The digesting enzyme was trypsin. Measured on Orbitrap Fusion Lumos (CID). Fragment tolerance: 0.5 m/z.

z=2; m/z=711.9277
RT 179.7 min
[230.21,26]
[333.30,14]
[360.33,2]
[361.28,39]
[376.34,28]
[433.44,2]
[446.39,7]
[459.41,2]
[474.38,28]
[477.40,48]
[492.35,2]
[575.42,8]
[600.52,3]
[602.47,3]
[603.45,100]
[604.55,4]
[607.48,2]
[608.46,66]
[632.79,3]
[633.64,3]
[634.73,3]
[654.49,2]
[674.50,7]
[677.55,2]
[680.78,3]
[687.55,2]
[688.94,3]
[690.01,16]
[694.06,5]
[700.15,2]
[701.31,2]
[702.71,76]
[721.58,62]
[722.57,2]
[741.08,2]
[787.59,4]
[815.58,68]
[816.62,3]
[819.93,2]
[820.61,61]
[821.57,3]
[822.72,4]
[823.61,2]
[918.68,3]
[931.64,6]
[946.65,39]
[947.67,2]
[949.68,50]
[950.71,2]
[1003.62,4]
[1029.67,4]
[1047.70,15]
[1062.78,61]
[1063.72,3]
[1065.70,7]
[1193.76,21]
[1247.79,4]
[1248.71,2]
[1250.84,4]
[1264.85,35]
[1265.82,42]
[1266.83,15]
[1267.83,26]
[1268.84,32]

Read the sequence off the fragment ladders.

The neutral mass of the precursor (m/z 711.9277, 2+) is 1421.841 Da.

y series, read from the C-terminus, starting from water plus a proton (19.018):
y1 376.34: +357.32 = K(+229.16)
y2 477.40: +101.06 = T
y3 608.46: +131.06 = M
y4 721.58: +113.12 = L/I
y5 820.61: +99.03 = V
y6 949.68: +129.07 = E
y7 1062.78: +113.10 = L/I
From the last y ion up to MH+: 360.07 = M with the terminal +229.16

b series from the N-terminal end, starting value H+ (1.007):
b1 361.28: +360.27 = M with the terminal +229.16
b2 474.38: +113.10 = L/I
b3 603.45: +129.07 = E
b5 815.58: +212.13 = a gap that may be D + P, or L/I + V (this step gives no order)
b6 946.65: +131.07 = M
b7 1047.70: +101.05 = T
Between the last b ion and the whole peptide (MH+ - H2O): 357.14 = K(+229.16)

Peptide matched to the spectrum: [TMT6plex]-MLEVLMTK[TMT6plex], computed mass 1421.839 Da. Caveat: nothing in these steps tells L from I.

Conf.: 99%
Peak assignments:
333.30  a_1
361.28  b_1
376.34  y_1
446.39  a_2
459.41  y_2-H2O
474.38  b_2
477.40  y_2
575.42  a_3
603.45  b_3
604.55  b_3+i
608.46  y_3
674.50  a_4
702.71  parent-H2O²⁺
721.58  y_4
722.57  y_4+i
787.59  a_5
815.58  b_5
816.62  b_5+i
820.61  y_5
821.57  y_5+i
918.68  a_6
931.64  y_6-H2O
946.65  b_6
947.67  b_6+i
949.68  y_6
950.71  y_6+i
1029.67  b_7-H2O
1047.70  b_7
1062.78  y_7
1063.72  y_7+i